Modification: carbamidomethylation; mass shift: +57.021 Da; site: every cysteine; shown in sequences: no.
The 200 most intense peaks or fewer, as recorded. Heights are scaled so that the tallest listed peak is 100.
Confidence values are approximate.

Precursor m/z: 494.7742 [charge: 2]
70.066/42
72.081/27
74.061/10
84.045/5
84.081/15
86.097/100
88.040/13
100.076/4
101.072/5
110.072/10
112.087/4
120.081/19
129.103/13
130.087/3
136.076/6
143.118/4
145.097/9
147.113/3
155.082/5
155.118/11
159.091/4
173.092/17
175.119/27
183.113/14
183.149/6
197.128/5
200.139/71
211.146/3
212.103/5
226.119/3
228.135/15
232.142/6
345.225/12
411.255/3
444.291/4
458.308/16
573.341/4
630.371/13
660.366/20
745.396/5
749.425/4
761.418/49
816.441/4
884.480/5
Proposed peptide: NLTSDLIGR
Est. probability: 99%
PTMs: none
Chemical formula: C41H73N13O15
Theoretical neutral mass: 987.5349 Da
Bond coverage: 7 of 8
Order taken from the database: N1-L2
Explained peaks: y(1) at 175.119, y(2) at 232.142, y(3) at 345.225, y(4) at 458.308, y(5) at 573.341, y(6) at 660.366, y(7) at 761.418, b(2) at 228.135, a(2) at 200.139, immonium T at 74.061, immonium L/I at 86.097, immonium D at 88.040, immonium R-17 at 112.087

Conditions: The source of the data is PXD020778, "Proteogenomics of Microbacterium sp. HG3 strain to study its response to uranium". Source organism: Microbacterium sp. Conditions of this sample: strain: HG3. The enzyme used for digestion was trypsin. Measurements were performed with Q Exactive HF as the instrument.